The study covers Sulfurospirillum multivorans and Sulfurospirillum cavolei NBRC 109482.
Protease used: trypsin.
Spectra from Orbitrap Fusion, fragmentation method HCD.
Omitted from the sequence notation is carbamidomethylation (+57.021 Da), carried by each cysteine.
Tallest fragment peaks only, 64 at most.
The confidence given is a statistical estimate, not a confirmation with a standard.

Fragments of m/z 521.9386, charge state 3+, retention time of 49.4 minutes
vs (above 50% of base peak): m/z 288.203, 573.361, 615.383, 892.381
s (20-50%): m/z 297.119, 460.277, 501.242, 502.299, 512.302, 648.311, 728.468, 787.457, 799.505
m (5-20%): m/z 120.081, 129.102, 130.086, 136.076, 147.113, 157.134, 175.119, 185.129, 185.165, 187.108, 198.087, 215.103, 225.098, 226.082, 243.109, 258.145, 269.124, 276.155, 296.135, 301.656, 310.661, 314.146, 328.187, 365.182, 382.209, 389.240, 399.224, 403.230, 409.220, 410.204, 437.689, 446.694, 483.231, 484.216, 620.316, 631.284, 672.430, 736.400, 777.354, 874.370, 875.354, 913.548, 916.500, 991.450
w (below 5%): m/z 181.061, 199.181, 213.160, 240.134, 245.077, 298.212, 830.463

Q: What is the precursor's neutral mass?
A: 1562.794 Da, obtained as 3 × (m/z − 1.00728).

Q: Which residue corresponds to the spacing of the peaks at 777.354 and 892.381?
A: Gap: 115.027 | Match: aspartate (D) | Residue mass: 115.027

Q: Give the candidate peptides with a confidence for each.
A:
- QRESFEDVIALEK, 0.99

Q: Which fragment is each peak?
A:
147.113: y1
276.155: y2
389.240: y3
460.277: y4
573.361: y5
672.430: y6
787.457: y7
916.500: y8
501.242: b4
648.311: b5
777.354: b6
892.381: b7
446.694: b7 2+
991.450: b8
129.102: y1-H2O
130.086: y1-NH3
258.145: y2-H2O
483.231: b4-H2O
484.216: b4-NH3
631.284: b5-NH3
874.370: b7-H2O
875.354: b7-NH3
437.689: b7-H2O 2+
620.316: a5
298.212: IAL internal
328.187: DVI internal
399.224: DVIA internal
120.081: Imm-F
Looks chimeric with: QNALLVDLR [z=2] - y1 175.119, b2 243.109, y2 288.203, b3 314.146, y3 403.230, y4 502.299, y5 615.383, y6 728.468, y7 799.505, y8 913.548